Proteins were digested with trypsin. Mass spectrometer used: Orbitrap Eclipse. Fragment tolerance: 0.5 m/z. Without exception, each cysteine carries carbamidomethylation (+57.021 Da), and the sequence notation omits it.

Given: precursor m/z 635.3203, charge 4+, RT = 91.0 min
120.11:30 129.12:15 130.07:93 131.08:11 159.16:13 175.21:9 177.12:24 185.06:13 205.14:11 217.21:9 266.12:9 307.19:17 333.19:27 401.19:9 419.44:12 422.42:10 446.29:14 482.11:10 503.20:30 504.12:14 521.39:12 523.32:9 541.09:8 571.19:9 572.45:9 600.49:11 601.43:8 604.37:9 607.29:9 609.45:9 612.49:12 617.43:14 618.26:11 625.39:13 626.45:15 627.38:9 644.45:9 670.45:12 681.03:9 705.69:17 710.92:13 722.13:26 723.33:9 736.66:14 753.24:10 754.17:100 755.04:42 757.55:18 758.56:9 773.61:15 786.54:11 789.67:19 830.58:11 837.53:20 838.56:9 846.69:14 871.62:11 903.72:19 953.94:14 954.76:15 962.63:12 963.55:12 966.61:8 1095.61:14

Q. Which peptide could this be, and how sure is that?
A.
1. GFQIWTDLAPSVKEEPDLM[+15.9949]FAK: near certain, 99%

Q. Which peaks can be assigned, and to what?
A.
mz,ion
625.39,y5
837.53,y7
419.44,y7(2+)
966.61,y8
1095.61,y9
612.49,y10(2+)
705.69,y12(2+)
754.17,y13(2+)
503.20,y13(3+)
789.67,y14(2+)
903.72,y16(2+)
953.94,y17(2+)
205.14,b2
333.19,b3
446.29,b4
129.12,y1-18
130.07,y1-17
607.29,y5-18
177.12,a2
120.11,immonium F
159.16,immonium W
838.56,y7 M+1

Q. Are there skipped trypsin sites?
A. 1: after K13.

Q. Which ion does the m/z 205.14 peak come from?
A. Peak m/z 205.14 -> b2: the first 2 residues (GF), charge 1+.